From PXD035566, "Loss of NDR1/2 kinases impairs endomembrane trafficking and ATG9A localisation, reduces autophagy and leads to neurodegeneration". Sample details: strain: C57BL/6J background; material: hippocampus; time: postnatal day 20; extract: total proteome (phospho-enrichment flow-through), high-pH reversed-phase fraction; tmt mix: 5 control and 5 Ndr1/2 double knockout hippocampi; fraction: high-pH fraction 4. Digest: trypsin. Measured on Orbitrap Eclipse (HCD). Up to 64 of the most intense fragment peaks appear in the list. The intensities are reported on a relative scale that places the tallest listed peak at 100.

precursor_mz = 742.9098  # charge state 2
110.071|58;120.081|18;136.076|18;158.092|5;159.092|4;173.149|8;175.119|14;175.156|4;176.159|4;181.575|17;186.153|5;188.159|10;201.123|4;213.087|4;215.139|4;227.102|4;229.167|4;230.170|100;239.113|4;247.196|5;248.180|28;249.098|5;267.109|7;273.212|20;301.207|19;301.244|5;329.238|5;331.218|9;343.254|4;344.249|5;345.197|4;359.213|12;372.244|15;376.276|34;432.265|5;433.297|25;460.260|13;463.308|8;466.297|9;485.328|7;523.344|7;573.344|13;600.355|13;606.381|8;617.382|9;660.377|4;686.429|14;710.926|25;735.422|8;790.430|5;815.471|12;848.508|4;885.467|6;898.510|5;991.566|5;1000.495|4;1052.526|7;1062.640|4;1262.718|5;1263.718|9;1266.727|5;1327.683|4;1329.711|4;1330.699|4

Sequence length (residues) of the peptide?
9 residues.

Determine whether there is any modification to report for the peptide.
Yes. Modification list: a TMT 6/10/11-plex tag on the N-terminus, oxidation to kynurenine on W5 and a TMT 6/10/11-plex tag on K9.

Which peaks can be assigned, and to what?
y1 +K[TMT6plex] at 376.276, y2 +G at 433.297, y5 +W[Trp->Kynurenin]FD at 885.467, y6 +D at 1000.495, b1 +[TMT6plex]-A at 301.207, b2 +A at 372.244, b3 +I at 485.328, b4 +D at 600.355, b5 +W[Trp->Kynurenin] at 790.430, b7 +FD at 1052.526, a1 at 273.212, a2 at 344.249, F immonium at 120.081, W immonium at 159.092, cleaved tag at 230.170

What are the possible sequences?
[TMT6plex]-AAIDW[Trp->Kynurenin]FDGK[TMT6plex]
Certainty: fairly high

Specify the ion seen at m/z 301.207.
At m/z 301.207 the ion is b1, which denotes the first residue (A), charge 1+.

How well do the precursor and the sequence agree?
Computed m/z 742.9111, giving -1.8 ppm error.